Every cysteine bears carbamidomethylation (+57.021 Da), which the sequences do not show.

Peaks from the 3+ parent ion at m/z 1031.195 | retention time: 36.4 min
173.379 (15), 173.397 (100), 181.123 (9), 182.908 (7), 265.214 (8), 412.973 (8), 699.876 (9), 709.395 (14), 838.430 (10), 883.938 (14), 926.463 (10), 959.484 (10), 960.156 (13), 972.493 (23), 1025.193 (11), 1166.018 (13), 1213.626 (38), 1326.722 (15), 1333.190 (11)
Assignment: SKPNPPTVPTSATQAGCALGALGATMSGHLAK
Reliability: weak
Labelled peaks: b20-H2O++ = 959.48, y10+ = 972.49, precursor-H2O+++ = 1025.19, y13+ = 1213.63, y14+ = 1326.72, y28++ = 1333.19

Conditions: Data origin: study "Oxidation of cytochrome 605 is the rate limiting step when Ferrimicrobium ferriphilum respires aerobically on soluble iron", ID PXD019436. The sample was sourced from Ferrimicrobium acidiphilum DSM 19497. Recorded for this sample: run type: fraction series; strain: DSM 19497; material: cells; fraction: basic reverse phase fraction 04. The proteins underwent trypsin digestion. Instrument used: Orbitrap Fusion. Fragmentation used: HCD.